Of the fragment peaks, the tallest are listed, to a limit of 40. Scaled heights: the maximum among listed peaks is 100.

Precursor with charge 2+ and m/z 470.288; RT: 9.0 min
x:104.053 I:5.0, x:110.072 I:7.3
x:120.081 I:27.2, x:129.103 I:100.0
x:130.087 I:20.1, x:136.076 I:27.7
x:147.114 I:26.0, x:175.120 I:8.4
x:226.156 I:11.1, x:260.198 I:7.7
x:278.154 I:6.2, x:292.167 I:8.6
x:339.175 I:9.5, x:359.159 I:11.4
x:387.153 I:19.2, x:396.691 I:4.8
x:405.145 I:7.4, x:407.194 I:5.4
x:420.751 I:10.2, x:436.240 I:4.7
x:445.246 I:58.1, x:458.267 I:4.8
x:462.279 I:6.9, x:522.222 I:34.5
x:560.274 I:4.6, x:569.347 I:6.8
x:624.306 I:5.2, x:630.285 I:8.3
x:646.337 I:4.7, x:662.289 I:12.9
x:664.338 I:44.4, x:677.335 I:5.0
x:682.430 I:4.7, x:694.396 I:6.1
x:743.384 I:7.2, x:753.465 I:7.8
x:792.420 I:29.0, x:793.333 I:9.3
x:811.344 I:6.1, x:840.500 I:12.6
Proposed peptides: {"VSALHTALK": 0.99}
Modifications: none | Formula: C42H74N12O12 | Matched intensity: 33% | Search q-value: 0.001 | From protein: Glycoside hydrolase superfamily (DEACI_0510, A0A8S0XAI4) | Residues: 187-195 | Precursor neutral mass: 938.561 Da
Fragment ions: immonium H = 110.072, y1-H2O+ = 129.103, y1-NH3+ = 130.087, y1+ = 147.114, y2+ = 260.198, y8++ = 420.751, y5+ = 569.347, y6+ = 682.430, y7+ = 753.465, y8+ = 840.500

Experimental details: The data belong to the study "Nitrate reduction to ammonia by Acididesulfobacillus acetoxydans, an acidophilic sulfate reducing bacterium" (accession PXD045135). organism=Acididesulfobacillus acetoxydans. Recorded for this sample: strain: DSM 29876; material: cells; medium: anoxic basal medium with glycerol and yeast extract; time: mid-exponential phase; treatment: nitrate as electron acceptor (20 mM nitrate). The proteins underwent trypsin digestion. These are HCD spectra acquired on Orbitrap Exploris 480.